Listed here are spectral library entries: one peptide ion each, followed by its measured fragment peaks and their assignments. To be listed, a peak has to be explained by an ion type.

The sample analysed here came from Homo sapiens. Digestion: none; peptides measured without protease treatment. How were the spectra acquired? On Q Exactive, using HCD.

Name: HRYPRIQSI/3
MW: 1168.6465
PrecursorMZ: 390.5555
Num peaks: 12
132.102 100 y1+
136.075 27 Imm-Y
201.123 13 y2-H2O+
219.134 12 y2+
355.696 21 b5++
384.882 14 p-NH3+++
412.238 9 b6++
467.754 10 b7-NH3++
476.267 59 b7++
510.777 24 b8-H2O++
511.275 27 b8-H2O++ isotope
519.782 42 b8++
Conf.: 0.99

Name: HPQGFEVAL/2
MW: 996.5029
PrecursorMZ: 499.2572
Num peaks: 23
110.071 5 Imm-H
120.080 19 Imm-F
132.102 100 y1+
143.117 5 internal-VA-CO
171.113 9 internal-VA
203.139 65 y2+
217.107 9 b2-H2O+
226.119 7 internal-PQ
235.119 22 b2+
345.167 20 b3-H2O+
348.658 7 b6++
462.198 5 internal-QGFE
559.249 8 internal-PQGFE
567.265 13 b5+
658.318 7 internal-PQGFEV
678.299 25 b6-H2O+
696.309 80 b6+
767.383 15 a7+
777.364 25 b7-H2O+
795.377 69 b7+
838.419 7 a8+
848.401 15 b8-H2O+
866.413 23 b8+
Conf.: 0.99

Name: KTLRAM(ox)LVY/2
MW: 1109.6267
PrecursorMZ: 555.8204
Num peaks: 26
136.075 37 Imm-Y
182.081 72 y1+
281.150 25 y2+
350.693 16 b6-NH3++
359.207 31 b6++
406.745 8 b7-H2O++
407.236 22 b7-NH3++
415.749 91 b7++
456.279 11 b8-H2O++
456.772 7 b8-NH3++
465.283 100 b8++
523.822 26 p-CH4SO++
546.812 10 p-H2O++
700.377 7 b6-NH3+
717.409 23 b6+
766.491 14 b7-CH4SO+
802.496 30 a7+
813.466 13 b7-NH3+
817.491 10 y7-CH4SO+
830.491 60 b7+
865.561 15 b8-CH4SO+
881.492 16 y7+
901.565 12 a8+
918.540 23 y8-CH4SO+
929.559 36 b8+
982.538 34 y8+
Conf.: 0.99

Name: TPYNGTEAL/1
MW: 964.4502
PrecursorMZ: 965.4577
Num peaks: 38
136.075 56 Imm-Y
171.113 53 a2+
199.107 42 b2+
233.128 17 internal-PY-CO
255.109 16 internal-NGT-H2O
261.123 16 internal-PY
273.119 11 internal-NGT
278.113 11 internal-YN
362.171 39 b3+
375.166 46 internal-PYN
402.161 20 internal-NGTE
432.187 19 internal-PYNG
448.218 13 a4+
459.187 18 b4-NH3+
476.213 100 b4+
515.224 38 b5-H2O+
516.208 22 b5-NH3+
533.234 63 b5+
586.281 13 y6-H2O+
604.293 31 y6+
606.287 17 a6+
616.272 52 b6-H2O+
617.256 26 b6-NH3+
634.282 51 b6+
662.277 25 internal-PYNGTE
735.330 18 a7+
745.314 70 b7-H2O+
746.298 32 b7-NH3+
763.324 92 b7+
767.357 17 y7+
806.367 21 a8+
816.351 59 b8-H2O+
817.336 33 b8-NH3+
834.362 73 b8+
846.400 12 y8-H2O+
864.409 58 y8+
947.445 60 p-H2O+
948.430 53 p-NH3+
Conf.: 0.99

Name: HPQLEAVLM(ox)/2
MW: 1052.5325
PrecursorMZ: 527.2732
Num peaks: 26
110.071 5 Imm-H
166.053 100 y1+
215.139 9 y2-CH4SO+
226.119 3 internal-PQ
235.119 7 b2+
261.126 2 y2-H2O+
279.137 28 y2+
314.171 2 internal-LEA
339.202 2 internal-PQL
345.167 5 b3-H2O+
360.194 5 y3-H2O+
363.177 2 b3+
468.245 2 internal-PQLE
495.274 3 p-CH4SO++
539.281 4 internal-PQLEA
605.305 4 b5+
638.351 4 internal-PQLEAV
648.348 2 a6+
658.328 5 b6-H2O+
676.341 18 b6+
747.414 6 a7+
757.399 9 b7-H2O+
775.408 27 b7+
860.501 2 a8+
870.480 7 b8-H2O+
888.493 8 b8+
Conf.: 0.99